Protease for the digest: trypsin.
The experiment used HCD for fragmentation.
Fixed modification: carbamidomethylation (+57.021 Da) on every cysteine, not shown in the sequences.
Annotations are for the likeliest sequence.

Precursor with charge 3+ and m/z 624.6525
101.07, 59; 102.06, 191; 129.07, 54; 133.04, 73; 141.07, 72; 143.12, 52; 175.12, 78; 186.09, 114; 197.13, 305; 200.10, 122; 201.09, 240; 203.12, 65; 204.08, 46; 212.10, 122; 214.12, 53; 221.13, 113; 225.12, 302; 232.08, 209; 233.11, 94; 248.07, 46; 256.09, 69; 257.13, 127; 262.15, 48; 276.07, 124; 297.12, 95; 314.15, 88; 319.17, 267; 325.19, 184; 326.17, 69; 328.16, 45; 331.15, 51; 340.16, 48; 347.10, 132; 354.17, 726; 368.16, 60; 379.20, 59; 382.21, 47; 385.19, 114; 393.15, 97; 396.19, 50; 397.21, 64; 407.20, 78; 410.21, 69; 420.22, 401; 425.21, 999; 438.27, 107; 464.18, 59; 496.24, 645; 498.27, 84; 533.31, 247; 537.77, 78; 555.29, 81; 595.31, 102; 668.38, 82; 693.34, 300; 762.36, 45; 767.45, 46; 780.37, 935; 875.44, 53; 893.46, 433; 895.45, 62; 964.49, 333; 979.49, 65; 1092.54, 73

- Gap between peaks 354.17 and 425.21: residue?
  It works out to 71.04, which fits alanine (A) (residue mass 71.04).

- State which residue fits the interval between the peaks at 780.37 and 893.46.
  The interval measures 113.09 and matches leucine or isoleucine (L/I), residue mass 113.08.

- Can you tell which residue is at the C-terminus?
  Residue: arginine (R).

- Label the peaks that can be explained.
  Q immonium 101.07; E immonium 102.06; internal GA 129.07; C(cam) immonium 133.04; y1 175.12; internal GGA 186.09; a2 197.13; internal AQ 200.10; internal EA 201.09; internal VGG 214.12; b2 225.12; internal SC 248.07; internal GAQ 257.13; y2 262.15; internal GGAQ 314.15; y3 319.17; a3 326.17; internal GAQA 328.16; b3 354.17; a4 397.21; b4-H2O 407.20; y4 420.22; b4 425.21; b5 496.24; y5 533.31; y10-H2O++ 537.77; b6 595.31; y6 693.34; y7-H2O 762.36; y7 780.37; y8-H2O 875.44; y8 893.46; y9 964.49; b11 979.49

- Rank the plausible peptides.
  {"(-17.03)-QLEAAVGGAQALSCLTGSR": "99%"}